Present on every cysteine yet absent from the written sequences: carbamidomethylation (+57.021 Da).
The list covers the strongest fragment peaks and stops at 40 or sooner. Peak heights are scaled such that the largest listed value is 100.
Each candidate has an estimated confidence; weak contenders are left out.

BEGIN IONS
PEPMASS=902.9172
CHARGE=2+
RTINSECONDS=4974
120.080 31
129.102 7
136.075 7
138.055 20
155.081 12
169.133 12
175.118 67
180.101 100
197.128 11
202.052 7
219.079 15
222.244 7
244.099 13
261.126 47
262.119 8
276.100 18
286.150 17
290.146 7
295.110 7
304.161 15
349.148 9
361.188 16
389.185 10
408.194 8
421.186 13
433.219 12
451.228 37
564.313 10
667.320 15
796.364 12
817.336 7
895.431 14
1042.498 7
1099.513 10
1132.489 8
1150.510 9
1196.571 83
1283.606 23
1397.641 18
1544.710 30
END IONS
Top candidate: LM[Oxidation]FNSPGFVEFVMDR - 99%
PTMs: oxidation on M2
Chemical formula: C82H121N19O23S2
Error: -7.0 ppm
Share of listed intensity explained: 56%
Organism: Mus musculus
Residues whose order the peaks leave open: L1-M2, F11-V12
Assigned peaks: y1 at 175.118; y2 at 290.146; y3 at 421.186; y5 at 667.320; y6 at 796.364; y7 at 895.431; y8 at 1042.498; y9 at 1099.513; y10 at 1196.571; y11 at 1283.606; y12 at 1397.641; y13 at 1544.710; b2 at 261.126; b3 at 408.194; b2-CH4SO at 197.128; internal-PG at 155.081; internal-FN at 262.119; internal-M[Oxidation]F at 295.110; internal-FNS at 349.148; immonium F at 120.080

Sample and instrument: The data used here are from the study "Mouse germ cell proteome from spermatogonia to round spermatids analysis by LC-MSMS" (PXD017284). The sample comes from Mus musculus. The sample: material: male germ cells; fraction: fraction 4. Peptides were produced with trypsin as the protease. Spectra from Q Exactive HF, fragmentation method HCD.